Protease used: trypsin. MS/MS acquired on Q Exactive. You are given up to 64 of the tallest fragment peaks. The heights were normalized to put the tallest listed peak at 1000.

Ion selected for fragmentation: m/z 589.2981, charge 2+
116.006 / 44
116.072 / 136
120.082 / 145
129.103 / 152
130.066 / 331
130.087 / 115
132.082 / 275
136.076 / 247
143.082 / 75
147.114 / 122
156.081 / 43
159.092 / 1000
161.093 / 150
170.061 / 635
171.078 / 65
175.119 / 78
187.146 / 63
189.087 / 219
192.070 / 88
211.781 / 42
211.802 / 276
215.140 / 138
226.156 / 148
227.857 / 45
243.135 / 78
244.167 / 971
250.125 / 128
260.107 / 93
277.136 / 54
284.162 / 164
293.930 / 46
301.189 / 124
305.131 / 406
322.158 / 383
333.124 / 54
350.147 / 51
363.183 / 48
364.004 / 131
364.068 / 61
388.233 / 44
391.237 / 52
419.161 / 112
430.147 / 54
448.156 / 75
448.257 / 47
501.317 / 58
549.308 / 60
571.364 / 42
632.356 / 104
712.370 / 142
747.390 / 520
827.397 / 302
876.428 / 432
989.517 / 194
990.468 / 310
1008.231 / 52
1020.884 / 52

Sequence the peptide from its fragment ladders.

The uncharged mass of the precursor at m/z 589.2981 (2+) is 1176.582 Da.

Here is the y series, read from the C-terminus and starting from water plus a proton (19.018):
y1 175.119: +156.101 = R
y3 388.233: +213.114 = possibly G + R, or N + V (order not shown)
y4 501.317: +113.084 = L/I
y5 632.356: +131.039 = M
y6 747.390: +115.034 = D
y7 876.428: +129.038 = E
y8 989.517: +113.089 = L/I
Spacing between the final y ion and MH+: 188.07 = possibly G + M, or S + T (order not shown)

Combined: (188.07 Da)LEDML(213.114 Da)R. These steps give only the mass of each gap. Leu and Ile weigh the same, so both are written L.

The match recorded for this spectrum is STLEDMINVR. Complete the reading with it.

Gap 188.07 -> ST (188.080)
Gap 213.114 -> NV (213.111)
Total: 1176.581 Da calculated, 1176.582 Da from the precursor.

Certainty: 0.99
Labelled peaks: 175.119 is y1+, 388.233 is y3+, 501.317 is y4+, 632.356 is y5+, 747.390 is y6+, 876.428 is y7+, 989.517 is y8+, 189.087 is b2+, 171.078 is b2-H2O+, 284.162 is b3-H2O+, 161.093 is a2+